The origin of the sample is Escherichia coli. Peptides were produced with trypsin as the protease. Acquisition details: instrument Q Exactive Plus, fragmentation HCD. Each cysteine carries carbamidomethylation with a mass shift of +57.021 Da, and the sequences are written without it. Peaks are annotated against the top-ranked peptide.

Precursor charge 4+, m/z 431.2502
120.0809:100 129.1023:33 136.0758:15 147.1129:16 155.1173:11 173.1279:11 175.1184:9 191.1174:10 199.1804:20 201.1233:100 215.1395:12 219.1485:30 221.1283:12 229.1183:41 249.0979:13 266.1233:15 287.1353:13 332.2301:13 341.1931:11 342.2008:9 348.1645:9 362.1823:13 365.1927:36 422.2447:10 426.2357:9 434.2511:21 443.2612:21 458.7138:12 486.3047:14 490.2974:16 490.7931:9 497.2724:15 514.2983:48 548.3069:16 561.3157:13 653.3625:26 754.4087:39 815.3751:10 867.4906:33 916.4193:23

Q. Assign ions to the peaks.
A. y1 +K at 147.1129 | y4 +TNK at 490.2974 | y5 +Y at 653.3625 | y6 +T at 754.4087 | y7 +L at 867.4906 | y7++ at 434.2511 | y8++ +I at 490.7931 | y9++ +D at 548.3069 | b4 at 443.2612 | b5 +A at 514.2983 | y1-H2O at 129.1023 | b4-NH3 at 426.2357 | b5-NH3 at 497.2724 | a5 at 486.3047 | int. SQA at 287.1353 | int. LDI at 342.2008 | imm Y at 136.0758

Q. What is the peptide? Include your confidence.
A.
1) KVSQALDILTYTNKK	99%

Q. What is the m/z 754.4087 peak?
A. At m/z 754.4087: y6, corresponding to the last 6 residues (TYTNKK), charge 1+.